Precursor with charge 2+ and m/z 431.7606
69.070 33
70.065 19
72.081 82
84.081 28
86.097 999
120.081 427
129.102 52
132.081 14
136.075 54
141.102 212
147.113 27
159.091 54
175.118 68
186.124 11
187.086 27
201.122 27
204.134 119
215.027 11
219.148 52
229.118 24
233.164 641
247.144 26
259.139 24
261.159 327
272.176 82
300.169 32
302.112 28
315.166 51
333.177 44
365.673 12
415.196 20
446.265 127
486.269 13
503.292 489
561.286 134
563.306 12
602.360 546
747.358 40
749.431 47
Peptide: LFVGGLTR (confidence 0.99)
Mods: none
Calculated mass: 861.5072 Da
Backbone bonds with an ion: 4 of 7
Protein match: RRM domain-containing protein (100119193, A0A7M7H8J1)
Protein positions: 157-164
Species: Nasonia vitripennis
Observed mass: 861.507 Da
Order not shown by the fragments: G4-T7
What each peak is: 175.118 y1; 503.292 y5; 602.360 y6; 749.431 y7; 261.159 b2; 259.139 y2-NH3; 486.269 y5-NH3; 233.164 a2; 219.148 int FV-CO; 247.144 int FV; 72.081 imm V; 86.097 imm L/I; 120.081 imm F

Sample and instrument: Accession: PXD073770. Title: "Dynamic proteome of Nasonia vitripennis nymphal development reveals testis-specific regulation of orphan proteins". This one is from Nasonia vitripennis. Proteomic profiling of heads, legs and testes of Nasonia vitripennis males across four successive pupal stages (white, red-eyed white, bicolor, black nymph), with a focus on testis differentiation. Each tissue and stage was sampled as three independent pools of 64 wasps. Tissues crushed in liquid nitrogen, lysed in PBS with 0.1% SDS and protease inhibitors; 15 µg short-run SDS-PAGE, single band in-gel reduced, alkylated, trypsin-digested; label-free nanoLC-MS/MS on Q Exactive HF. Cleavage enzyme: trypsin. Instrument | Q Exactive HF.